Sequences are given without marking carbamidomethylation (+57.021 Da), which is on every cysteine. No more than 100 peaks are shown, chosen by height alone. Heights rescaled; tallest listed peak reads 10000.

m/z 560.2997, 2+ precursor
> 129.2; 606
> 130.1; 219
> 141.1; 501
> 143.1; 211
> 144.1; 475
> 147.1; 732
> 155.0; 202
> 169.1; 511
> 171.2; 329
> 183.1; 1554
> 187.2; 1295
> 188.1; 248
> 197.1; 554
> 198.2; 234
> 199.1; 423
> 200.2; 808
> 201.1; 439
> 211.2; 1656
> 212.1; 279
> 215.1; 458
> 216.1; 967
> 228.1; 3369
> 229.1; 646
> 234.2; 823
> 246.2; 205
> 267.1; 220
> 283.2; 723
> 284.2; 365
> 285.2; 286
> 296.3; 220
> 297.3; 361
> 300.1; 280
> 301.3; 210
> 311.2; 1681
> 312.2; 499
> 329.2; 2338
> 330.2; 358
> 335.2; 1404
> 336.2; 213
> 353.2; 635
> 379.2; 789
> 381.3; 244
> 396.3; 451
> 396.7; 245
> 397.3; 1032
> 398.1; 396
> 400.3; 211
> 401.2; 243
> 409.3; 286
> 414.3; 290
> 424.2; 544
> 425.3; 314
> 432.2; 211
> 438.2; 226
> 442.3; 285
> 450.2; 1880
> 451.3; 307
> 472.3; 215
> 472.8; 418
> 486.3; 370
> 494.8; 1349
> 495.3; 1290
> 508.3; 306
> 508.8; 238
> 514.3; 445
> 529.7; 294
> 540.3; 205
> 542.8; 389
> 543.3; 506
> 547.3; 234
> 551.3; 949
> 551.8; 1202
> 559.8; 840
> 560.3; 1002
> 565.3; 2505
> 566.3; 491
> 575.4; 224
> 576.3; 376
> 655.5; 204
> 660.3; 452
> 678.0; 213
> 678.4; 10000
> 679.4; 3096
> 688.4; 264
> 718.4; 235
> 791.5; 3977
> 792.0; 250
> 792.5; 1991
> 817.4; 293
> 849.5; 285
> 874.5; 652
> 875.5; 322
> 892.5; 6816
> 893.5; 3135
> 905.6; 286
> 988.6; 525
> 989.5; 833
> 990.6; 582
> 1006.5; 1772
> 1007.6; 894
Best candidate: LNTILDDTSK, probability 99%
Chemical formula: C47H82N12O19
Mass error: +2.6 ppm
Matched intensity: 65%
Backbone bonds with an ion: 9 of 9
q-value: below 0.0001
Protein: Uncharacterized protein (Nmar_1546, A9A4Y8)
Protein positions: 255-264
Protein's organism: Nitrosopumilus maritimus
Peak labels: 147.1 = y_1 | 234.2 = y_2 | 335.2 = y_3 | 450.2 = y_4 | 565.3 = y_5 | 678.4 = y_6 | 791.5 = y_7 | 892.5 = y_8 | 1006.5 = y_9 | 228.1 = b_2 | 329.2 = b_3 | 442.3 = b_4 | 129.2 = y_1-H2O | 216.1 = y_2-H2O | 432.2 = y_4-H2O | 547.3 = y_5-H2O | 660.3 = y_6-H2O | 874.5 = y_8-H2O | 988.6 = y_9-H2O | 989.5 = y_9-NH3 | 494.8 = y_9-H2O(2+) | 211.2 = b_2-NH3 | 311.2 = b_3-H2O | 424.2 = b_4-H2O | 200.2 = a_2 | 414.3 = a_4 | 551.3 = precursor-H2O(2+) | 451.3 = y_4 isotope | 566.3 = y_5 isotope | 679.4 = y_6 isotope | 893.5 = y_8 isotope | 990.6 = y_9-NH3 isotope | 1007.6 = y_9 isotope

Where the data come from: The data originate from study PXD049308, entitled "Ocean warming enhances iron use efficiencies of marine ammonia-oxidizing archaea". The specimen is from Nitrosopumilus maritimus SCM1. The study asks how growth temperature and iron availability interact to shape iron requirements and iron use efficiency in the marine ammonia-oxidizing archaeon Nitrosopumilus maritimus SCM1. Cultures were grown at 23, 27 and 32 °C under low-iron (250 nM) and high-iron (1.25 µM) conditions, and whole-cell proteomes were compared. Recorded for this sample: strain: SCM1; material: whole cells; medium: trace metal clean medium with 1 mM ammonia. Proteins were digested with trypsin. Acquisition instrument: Orbitrap Fusion. MS2 resolution: low (0.5 m/z tolerance).